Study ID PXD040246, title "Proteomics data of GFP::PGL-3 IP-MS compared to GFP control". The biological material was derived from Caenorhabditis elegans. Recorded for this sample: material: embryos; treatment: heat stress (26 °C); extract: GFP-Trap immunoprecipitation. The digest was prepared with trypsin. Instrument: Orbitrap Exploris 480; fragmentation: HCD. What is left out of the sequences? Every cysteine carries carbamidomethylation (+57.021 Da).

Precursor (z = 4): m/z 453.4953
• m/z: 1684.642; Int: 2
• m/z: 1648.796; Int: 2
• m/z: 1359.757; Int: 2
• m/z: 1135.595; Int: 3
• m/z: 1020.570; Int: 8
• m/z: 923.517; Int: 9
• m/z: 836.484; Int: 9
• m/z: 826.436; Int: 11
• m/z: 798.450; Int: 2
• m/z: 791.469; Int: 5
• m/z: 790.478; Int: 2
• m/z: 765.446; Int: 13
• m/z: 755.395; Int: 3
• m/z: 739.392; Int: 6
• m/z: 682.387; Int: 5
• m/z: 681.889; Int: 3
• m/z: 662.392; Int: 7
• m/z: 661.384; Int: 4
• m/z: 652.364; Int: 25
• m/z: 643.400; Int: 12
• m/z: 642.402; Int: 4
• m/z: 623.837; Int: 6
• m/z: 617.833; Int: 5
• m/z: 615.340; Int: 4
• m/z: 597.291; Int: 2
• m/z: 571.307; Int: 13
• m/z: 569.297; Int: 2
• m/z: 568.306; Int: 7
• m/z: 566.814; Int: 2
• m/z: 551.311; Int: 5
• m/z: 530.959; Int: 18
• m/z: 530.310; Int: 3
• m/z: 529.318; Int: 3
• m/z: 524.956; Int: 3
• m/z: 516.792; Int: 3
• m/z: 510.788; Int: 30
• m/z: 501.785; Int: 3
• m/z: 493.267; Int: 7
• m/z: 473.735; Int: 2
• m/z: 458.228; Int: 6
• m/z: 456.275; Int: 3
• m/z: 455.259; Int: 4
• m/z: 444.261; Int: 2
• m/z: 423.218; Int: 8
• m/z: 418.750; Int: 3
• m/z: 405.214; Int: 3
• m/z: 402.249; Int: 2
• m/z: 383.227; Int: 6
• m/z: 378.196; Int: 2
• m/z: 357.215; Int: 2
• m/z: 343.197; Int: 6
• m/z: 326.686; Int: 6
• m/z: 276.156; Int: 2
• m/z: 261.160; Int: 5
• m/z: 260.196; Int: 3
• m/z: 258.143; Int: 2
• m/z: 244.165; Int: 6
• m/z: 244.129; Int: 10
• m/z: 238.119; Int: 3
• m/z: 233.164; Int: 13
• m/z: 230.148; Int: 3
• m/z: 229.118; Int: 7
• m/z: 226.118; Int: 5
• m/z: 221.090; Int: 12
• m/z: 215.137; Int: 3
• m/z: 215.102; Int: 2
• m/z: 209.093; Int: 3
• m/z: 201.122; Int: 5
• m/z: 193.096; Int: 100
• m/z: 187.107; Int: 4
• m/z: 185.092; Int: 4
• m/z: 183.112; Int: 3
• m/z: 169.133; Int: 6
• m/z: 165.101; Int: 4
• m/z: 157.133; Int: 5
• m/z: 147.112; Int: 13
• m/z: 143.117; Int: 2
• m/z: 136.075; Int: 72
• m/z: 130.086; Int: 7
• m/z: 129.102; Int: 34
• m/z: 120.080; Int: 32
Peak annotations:
147.11	y1
276.16	y2
423.22	y3
551.31	y4
652.36	y5
326.69	y5²⁺
765.45	y6
383.23	y6²⁺
836.48	y7
418.75	y7²⁺
923.52	y8
1020.57	y9
510.79	y9²⁺
1135.60	y10
568.31	y10²⁺
617.83	y11²⁺
681.89	y12²⁺
739.39	y13²⁺
493.27	y13³⁺
530.96	y14³⁺
221.09	b2
129.10	y1-H2O
130.09	y1-NH3
258.14	y2-H2O
405.21	y3-H2O
501.79	y9-H2O²⁺
193.10	a2
185.09	int. PS
187.11	int. VD-CO
201.12	int. LD-CO
215.10	int. VD
215.14	int. IT
229.12	int. LD
230.15	int. TK
244.13	int. DK
343.20	int. DKV
357.22	int. LDK
120.08	imm F
136.08	imm Y
Assignment: GYLDKVDPSAITKFEK
Confidence: high
Modified residues: none
Chemical formula: C83H131N19O26
Precursor mass error: +0.5 ppm
Intensity explained: 73%
Protein: ATP synthase subunit alpha, mitochondrial (atp-1, Q9XXK1)
Location: 479-494
Observed mass: 1809.952 Da